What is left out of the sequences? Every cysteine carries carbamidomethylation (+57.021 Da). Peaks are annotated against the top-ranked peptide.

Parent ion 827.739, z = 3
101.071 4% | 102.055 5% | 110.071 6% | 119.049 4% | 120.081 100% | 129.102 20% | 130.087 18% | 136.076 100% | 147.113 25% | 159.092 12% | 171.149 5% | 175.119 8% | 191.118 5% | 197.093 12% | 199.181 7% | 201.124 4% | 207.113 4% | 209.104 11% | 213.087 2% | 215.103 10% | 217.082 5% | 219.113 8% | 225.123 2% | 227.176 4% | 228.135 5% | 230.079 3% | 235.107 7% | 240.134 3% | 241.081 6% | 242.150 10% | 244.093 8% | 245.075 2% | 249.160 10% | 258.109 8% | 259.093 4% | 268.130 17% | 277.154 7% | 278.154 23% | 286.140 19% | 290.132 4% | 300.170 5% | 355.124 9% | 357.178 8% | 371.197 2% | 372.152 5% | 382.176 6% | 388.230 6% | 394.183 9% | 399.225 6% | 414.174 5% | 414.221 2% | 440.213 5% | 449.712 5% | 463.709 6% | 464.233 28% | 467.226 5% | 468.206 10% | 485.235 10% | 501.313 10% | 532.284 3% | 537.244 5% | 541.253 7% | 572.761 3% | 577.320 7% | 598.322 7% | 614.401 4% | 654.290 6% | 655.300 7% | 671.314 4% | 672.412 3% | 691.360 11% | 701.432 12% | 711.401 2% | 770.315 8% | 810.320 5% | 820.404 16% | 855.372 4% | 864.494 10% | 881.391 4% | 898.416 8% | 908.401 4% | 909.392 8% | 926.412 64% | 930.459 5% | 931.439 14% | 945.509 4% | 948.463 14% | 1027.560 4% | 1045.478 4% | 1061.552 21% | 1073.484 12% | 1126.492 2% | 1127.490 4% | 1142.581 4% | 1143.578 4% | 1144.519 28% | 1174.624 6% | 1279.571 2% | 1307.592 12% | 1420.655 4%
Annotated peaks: {"y1 +K": 147.113, "y2 +M": 278.154, "y3 +W": 464.233, "y4 +L": 577.320, "y5 +N": 691.360, "y6 +E": 820.404, "y7 +Q": 948.463, "y8 +I": 1061.552, "y9 +I": 1174.624, "b2 +AH": 209.104, "b4 +GQ": 394.183, "b5 +F": 541.253, "b6 +N": 655.300, "b7 +D": 770.315, "b8^2 +G": 414.174, "b9 +V": 926.412, "b9^2": 463.709, "b10 +F": 1073.484, "b10^2": 537.244, "b11 +A": 1144.519, "b11^2": 572.761, "b12 +Y": 1307.592, "b12^2": 654.290, "b13 +I": 1420.655, "y1-18": 129.102, "y1-17": 130.087, "y7-18": 930.459, "y7-17": 931.439, "b8-17": 810.320, "b9-18": 908.401, "b9-17": 909.392, "b11-18": 1126.492, "b11-17": 1127.490, "a9": 898.416, "FA-28 internal": 191.118, "II-28 internal": 199.181, "AY-28 internal": 207.113, "FA internal": 219.113, "II internal": 227.176, "NL internal": 228.135, "ND internal": 230.079, "AY internal": 235.107, "IQ internal": 242.150, "EN internal": 244.093, "YI-28 internal": 249.160, "QE internal": 258.109, "YI internal": 277.154, "LW internal": 300.170, "ENL internal": 357.178, "QEN internal": 372.152, "FAY internal": 382.176, "IQEN internal": 485.235, "immonium Q": 101.071, "immonium E": 102.055, "immonium H": 110.071, "immonium F": 120.081, "immonium Y": 136.076, "immonium W": 159.092}
Peptide candidates:
* AHGQFNDGVFAYIIQENLWMK: 99%
Modifications: none
Calculated mass: 2480.1947 Da
Intensity explained: 76%
Protein: Calicin (CCIN, Q13939)
Location: 289-309
Measured neutral mass: 2480.195 Da
Residues the ladder does not order: A1-H2, G3-Q4

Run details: The sample material stems from Homo sapiens. Sample details: material: ejaculated spermatozoa. Protease used: trypsin. Fragment ions were generated by HCD.